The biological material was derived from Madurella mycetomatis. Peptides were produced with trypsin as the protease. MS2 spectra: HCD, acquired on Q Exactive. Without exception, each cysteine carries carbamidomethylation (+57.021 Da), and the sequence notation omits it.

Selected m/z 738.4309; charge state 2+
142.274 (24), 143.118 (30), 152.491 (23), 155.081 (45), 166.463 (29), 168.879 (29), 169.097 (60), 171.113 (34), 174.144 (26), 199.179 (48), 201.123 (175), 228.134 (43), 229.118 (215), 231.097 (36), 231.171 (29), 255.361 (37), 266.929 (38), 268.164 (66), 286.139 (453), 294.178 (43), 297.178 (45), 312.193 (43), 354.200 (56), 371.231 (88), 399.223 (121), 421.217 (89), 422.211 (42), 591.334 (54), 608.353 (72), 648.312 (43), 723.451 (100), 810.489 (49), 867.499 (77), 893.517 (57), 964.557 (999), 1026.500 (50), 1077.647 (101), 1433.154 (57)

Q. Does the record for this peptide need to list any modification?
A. The answer is no.

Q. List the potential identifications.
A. DLGLLPGSPIRPGLA 99%

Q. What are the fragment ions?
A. 143.118 = LG-CO internal, 155.081 = PG internal, 171.113 = LG internal, 201.123 = a(2), 229.118 = b(2), 268.164 = LPG internal, 286.139 = b(3), 371.231 = a(4), 399.223 = b(4), 608.353 = PGSPIR internal, 723.451 = y(7), 810.489 = y(8), 867.499 = y(9), 964.557 = y(10), 1077.647 = y(11)

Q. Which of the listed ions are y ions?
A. y7, y8, y9, y10 and y11.

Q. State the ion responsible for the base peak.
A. The peak at m/z 964.557 is assigned to y(10), which represents the last 10 residues (PGSPIRPGLA), charge 1+.